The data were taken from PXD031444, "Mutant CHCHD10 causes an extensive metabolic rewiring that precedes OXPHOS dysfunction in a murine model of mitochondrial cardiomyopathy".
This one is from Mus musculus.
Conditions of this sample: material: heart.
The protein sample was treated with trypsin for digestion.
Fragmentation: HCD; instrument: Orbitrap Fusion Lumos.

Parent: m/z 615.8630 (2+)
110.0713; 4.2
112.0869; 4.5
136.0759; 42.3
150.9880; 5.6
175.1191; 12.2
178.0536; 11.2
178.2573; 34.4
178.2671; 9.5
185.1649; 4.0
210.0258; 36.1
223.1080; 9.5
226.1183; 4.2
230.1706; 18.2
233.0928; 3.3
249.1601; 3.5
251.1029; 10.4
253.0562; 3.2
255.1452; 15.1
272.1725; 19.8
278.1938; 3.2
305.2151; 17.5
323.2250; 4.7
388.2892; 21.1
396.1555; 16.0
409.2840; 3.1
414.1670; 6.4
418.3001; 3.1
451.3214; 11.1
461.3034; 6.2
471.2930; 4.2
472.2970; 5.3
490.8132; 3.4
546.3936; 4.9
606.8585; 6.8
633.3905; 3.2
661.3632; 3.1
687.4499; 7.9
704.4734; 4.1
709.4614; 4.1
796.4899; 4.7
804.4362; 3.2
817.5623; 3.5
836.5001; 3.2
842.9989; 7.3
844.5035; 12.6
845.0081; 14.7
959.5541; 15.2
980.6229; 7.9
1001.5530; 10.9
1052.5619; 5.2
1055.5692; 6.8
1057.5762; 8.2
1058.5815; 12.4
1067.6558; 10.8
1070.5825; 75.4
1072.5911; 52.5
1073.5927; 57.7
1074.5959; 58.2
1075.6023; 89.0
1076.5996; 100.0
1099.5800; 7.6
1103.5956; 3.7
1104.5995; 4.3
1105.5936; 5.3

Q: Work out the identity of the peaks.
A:
mz,ion
136.0759,Imm-Y
272.1725,y2
305.2151,intact tag
396.1555,b3-H2O
959.5541,b5
255.1452,y2-NH3
175.1191,y1
1067.6558,y6
251.1029,b2
223.1080,a2
980.6229,y5
687.4499,y3-NH3
606.8585,parent-H2O^2
414.1670,b3
796.4899,SYLK[+304.2071] internal
112.0869,Imm-R-NH3
709.4614,YLK[+304.2071] internal
704.4734,y3
817.5623,y4
490.8132,y5^2
233.0928,b2-H2O
409.2840,y4^2

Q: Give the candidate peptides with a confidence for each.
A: YSYLK[+304.2071]PR
Est. probability: 99%

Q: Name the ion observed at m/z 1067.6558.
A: m/z 1067.6558 is due to y6, that is, the last 6 residues (SYLKPR), charge 1+.